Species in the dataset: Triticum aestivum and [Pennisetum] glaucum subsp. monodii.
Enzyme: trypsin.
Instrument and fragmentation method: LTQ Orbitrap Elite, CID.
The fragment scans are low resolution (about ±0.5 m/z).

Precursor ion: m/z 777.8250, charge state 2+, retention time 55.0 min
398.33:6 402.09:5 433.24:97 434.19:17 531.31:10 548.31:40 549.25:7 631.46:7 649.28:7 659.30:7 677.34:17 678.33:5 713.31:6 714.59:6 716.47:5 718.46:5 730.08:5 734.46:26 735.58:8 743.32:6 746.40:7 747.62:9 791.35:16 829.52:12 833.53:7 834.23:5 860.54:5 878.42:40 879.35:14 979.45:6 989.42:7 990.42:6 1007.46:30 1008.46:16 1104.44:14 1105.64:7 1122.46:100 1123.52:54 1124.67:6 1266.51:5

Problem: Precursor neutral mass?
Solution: A neutral mass of 1553.635 Da follows from (m/z − 1.00728) × 2.

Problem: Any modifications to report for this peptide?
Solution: Yes, it bears acetylation on the N-terminus.

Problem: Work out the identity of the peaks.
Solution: y8 at 734.46; y9 at 791.35; y10 at 878.42; y11 at 1007.46; y12 at 1122.46; y14²⁺ at 713.31; b12 at 1266.51; y8-H2O at 716.47; b6-H2O at 746.40; a5 at 649.28; a9 at 979.45; y5 or b3 at 433.24; b4-NH3 or y6-NH3 at 531.31; y6 or b4 at 548.31; b5 or y7 at 677.34; b10-H2O or y12-H2O at 1104.44; y8 13C at 735.58; y10 13C at 879.35; y11 13C at 1008.46; y12 13C at 1123.52

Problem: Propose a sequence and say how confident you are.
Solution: (ac)-SFRDESGGEDGSGGR
Match confidence: confident, 99%
Lower-ranked matches: nothing close

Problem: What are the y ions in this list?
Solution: y8, y9, y10, y11, y12 and y14.

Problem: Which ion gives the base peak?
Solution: The ion y12 gives the peak at m/z 1122.46; it corresponds to the last 12 residues (DESGGEDGSGGR), charge 1+.